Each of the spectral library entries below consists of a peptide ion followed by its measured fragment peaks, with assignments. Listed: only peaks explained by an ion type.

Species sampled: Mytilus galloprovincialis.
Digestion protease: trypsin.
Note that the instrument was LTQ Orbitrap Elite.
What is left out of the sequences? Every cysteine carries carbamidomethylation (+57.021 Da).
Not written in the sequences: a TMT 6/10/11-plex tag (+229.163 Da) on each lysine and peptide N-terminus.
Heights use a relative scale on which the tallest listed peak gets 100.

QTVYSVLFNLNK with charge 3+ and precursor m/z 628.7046
1020.594 | 19 (b7)
907.508 | 48 (b6)
889.498 | 25 (b6-H2O)
879.516 | 18 (a6)
864.515 | 23 (y5)
847.489 | 6 (y5-NH3)
808.440 | 100 (b5)
790.430 | 53 (b5-H2O)
780.444 | 5 (a5)
721.408 | 45 (b4)
717.445 | 18 (y4)
700.421 | 9 (y4-NH3)
603.403 | 25 (y3)
558.344 | 55 (b3)
530.350 | 7 (a3)
490.319 | 51 (y2)
473.293 | 5 (y2-NH3)
459.277 | 21 (b2)
376.276 | 22 (y1)
358.228 | 7 (b1)
230.170 | 63 (whole tag)
136.076 | 23 (immonium Y)
120.081 | 55 (immonium F)
Posterior probability: 0.99

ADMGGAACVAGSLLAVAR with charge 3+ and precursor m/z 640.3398
1116.610 | 10 (y11)
963.421 | 19 (b8)
956.586 | 40 (y10)
935.423 | 15 (a8)
857.521 | 87 (y9)
803.392 | 63 (b7)
786.484 | 69 (y8)
775.394 | 16 (a7)
732.355 | 88 (b6)
704.360 | 16 (a6)
661.318 | 100 (b5)
604.295 | 8 (b4)
547.272 | 8 (b3)
529.344 | 11 (y5)
416.263 | 10 (y4)
416.235 | 10 (b2)
345.224 | 7 (y3)
230.170 | 9 (whole tag)
175.119 | 17 (y1)
133.043 | 23 (immonium C(cam))
Posterior probability: 0.99

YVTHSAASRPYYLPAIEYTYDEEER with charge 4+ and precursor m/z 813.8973
1906.987 | 39 (b15)
1625.825 | 19 (b12)
1233.491 | 70 (y9)
1104.450 | 89 (y8)
941.384 | 60 (y7)
840.338 | 57 (y6)
677.276 | 39 (y5)
593.349 | 27 (b3)
562.247 | 34 (y4)
492.302 | 23 (b2)
393.233 | 17 (b1)
230.170 | 100 (whole tag)
175.119 | 20 (y1)
169.097 | 22 (internal PA)
136.076 | 46 (immonium Y)
110.071 | 22 (immonium H)
Posterior probability: 0.99

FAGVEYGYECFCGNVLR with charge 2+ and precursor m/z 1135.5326
1822.788 | 46 (y15)
1666.696 | 45 (y13)
1649.678 | 10 (y13-NH3)
1537.661 | 54 (y12)
1405.620 | 10 (b10)
1374.598 | 40 (y11)
1317.573 | 16 (y10)
1245.602 | 28 (b9)
1154.502 | 16 (y9)
1116.557 | 10 (b8)
1088.560 | 9 (a8)
1025.467 | 27 (y8)
953.492 | 40 (b7)
896.473 | 24 (b6)
868.481 | 9 (a6)
733.408 | 42 (b5)
718.365 | 8 (y6)
705.415 | 10 (a5)
604.365 | 32 (b4)
576.370 | 24 (a4)
505.298 | 47 (b3)
448.277 | 29 (b2)
420.280 | 9 (a2)
377.239 | 45 (b1)
349.244 | 33 (a1)
332.103 | 9 (internal CGN)
288.203 | 8 (y2)
230.170 | 100 (whole tag)
175.119 | 30 (y1)
136.076 | 22 (immonium Y)
133.043 | 8 (immonium C(cam))
120.081 | 13 (immonium F)
Posterior probability: 0.99